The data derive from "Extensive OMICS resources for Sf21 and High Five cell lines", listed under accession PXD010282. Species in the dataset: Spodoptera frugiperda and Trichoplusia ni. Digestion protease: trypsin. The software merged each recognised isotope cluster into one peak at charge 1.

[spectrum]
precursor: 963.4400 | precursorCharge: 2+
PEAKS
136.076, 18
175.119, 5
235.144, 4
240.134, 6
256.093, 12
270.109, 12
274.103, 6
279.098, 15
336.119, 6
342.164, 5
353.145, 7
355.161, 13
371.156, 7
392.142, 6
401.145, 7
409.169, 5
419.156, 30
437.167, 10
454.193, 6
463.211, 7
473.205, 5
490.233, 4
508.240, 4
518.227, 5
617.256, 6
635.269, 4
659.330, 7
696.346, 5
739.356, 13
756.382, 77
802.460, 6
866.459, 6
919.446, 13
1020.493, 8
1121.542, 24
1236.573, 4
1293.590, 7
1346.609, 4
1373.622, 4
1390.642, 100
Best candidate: YDGTVPGDTTYPPVQC(+57.02)R (99%)
Modifications: carbamidomethylation on C16; Chemical formula: C83H124N22O29S; Matched intensity: 81%; Bonds covered: 13 of 16; Observed mass: 1924.865 Da; Order not fixed by the main ion series: Y1-D2, P13-V14, Q15-C16
Labelled peaks: 136.076 -> immonium Y, 175.119 -> y1, 256.093 -> int. DGT-H2O, 270.109 -> int. PGD, 274.103 -> int. DGT, 279.098 -> b2, 336.119 -> b3, 371.156 -> int. PGDT, 409.169 -> a4, 419.156 -> b4-H2O, 437.167 -> b4, 463.211 -> y3, 518.227 -> b5-H2O, 635.269 -> int. PGDTTY, 659.330 -> y5, 739.356 -> y6-NH3, 756.382 -> y6, 919.446 -> y7, 1020.493 -> y8, 1121.542 -> y9, 1236.573 -> y10, 1293.590 -> y11, 1373.622 -> y12-NH3, 1390.642 -> y12